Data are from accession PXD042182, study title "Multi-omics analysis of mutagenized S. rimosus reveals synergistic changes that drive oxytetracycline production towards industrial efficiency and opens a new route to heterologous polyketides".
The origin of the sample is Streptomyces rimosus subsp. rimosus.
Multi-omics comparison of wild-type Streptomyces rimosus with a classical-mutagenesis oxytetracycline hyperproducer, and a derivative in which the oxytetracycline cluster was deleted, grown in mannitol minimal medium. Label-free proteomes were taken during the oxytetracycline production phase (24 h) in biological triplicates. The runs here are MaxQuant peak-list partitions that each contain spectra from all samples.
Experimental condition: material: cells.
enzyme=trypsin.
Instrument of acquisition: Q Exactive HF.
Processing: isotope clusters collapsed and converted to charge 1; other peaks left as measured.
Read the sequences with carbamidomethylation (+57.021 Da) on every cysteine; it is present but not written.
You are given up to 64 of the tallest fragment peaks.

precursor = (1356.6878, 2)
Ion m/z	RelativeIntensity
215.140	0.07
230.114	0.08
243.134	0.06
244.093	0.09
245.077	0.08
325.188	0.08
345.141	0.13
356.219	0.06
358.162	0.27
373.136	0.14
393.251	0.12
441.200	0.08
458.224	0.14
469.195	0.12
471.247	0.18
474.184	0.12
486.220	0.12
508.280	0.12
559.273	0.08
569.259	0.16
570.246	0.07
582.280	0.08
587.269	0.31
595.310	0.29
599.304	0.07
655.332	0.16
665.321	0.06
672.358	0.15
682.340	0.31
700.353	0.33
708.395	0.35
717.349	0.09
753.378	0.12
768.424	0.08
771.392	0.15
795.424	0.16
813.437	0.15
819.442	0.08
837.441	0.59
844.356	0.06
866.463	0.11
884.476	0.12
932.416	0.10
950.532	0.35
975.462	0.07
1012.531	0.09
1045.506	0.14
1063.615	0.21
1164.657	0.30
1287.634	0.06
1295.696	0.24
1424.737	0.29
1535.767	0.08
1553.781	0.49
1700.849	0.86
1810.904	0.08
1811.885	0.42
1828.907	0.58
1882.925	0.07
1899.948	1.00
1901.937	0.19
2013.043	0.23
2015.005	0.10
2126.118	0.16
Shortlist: {"LTQDELLAQFEEMTLIELSDFVK": "99%"}
PTMs: none | Formula: C122H194N26O41S | Calculated mass: 2711.3616 Da | Precursor error: -0.2 ppm | From protein: Large ribosomal subunit protein bL12 (rplL, A0ABY3Z4W8) | Taxon: Streptomyces rimosus
Peak labels:
ion	m/z
b2	215.140
int. TQ	230.114
int. EL	243.134
int. QD	244.093
int. DE	245.077
b3-H2O	325.188
int. TQD	345.141
int. ELL	356.219
int. DEL	358.162
int. QDE	373.136
y3	393.251
b4-NH3	441.200
b4	458.224
int. DELL	471.247
int. TQDE	474.184
int. QDEL	486.220
y4	508.280
a5	559.273
b5-H2O	569.259
b5-NH3	570.246
b5	587.269
y5	595.310
a6	672.358
b6-H2O	682.340
b6	700.353
y6	708.395
b7-H2O	795.424
b7	813.437
y7	837.441
b8-H2O	866.463
b8	884.476
b9	1012.531
y9	1063.615
y10	1164.657
y11	1295.696
y12	1424.737
y13-H2O	1535.767
y13	1553.781
y14	1700.849
y15-H2O	1810.904
y15-NH3	1811.885
y15	1828.907
y16-NH3	1882.925
y16	1899.948
y17	2013.043
y18	2126.118